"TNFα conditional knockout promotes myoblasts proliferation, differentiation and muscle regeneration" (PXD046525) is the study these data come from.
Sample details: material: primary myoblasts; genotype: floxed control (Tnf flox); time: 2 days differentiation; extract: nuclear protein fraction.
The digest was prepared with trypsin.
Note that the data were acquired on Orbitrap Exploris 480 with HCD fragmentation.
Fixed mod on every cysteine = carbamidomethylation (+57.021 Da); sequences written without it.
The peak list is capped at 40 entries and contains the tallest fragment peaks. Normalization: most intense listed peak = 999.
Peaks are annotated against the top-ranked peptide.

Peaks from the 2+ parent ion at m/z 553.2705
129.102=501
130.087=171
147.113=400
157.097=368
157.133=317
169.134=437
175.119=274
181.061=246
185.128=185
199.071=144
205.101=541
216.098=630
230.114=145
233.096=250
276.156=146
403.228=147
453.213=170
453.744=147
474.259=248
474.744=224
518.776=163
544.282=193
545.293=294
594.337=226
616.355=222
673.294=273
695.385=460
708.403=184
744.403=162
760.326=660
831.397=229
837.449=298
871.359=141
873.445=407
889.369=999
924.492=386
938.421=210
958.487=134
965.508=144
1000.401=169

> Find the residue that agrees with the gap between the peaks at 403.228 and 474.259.
Delta = 71.031; match: alanine (A) (residue mass 71.037).

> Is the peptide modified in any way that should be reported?
None to report.

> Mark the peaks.
y1 +K at 147.11 | y4 +AAN at 403.23 | y5 +A at 474.26 | y8 +QAA at 744.40 | y9 +E at 873.45 | b2 +TM at 233.10 | y1-H2O at 129.10 | y1-NH3 at 130.09 | a2 at 205.10

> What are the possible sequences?
TMEQAAAAANK (confidence 99%)
Further peaks fit a co-eluting peptide: SQESGYYDR [z=2] - y1 at 175.12 | b2 at 216.10 | y3 at 453.21 | y5 at 673.29 | y6 at 760.33 | y7 at 889.37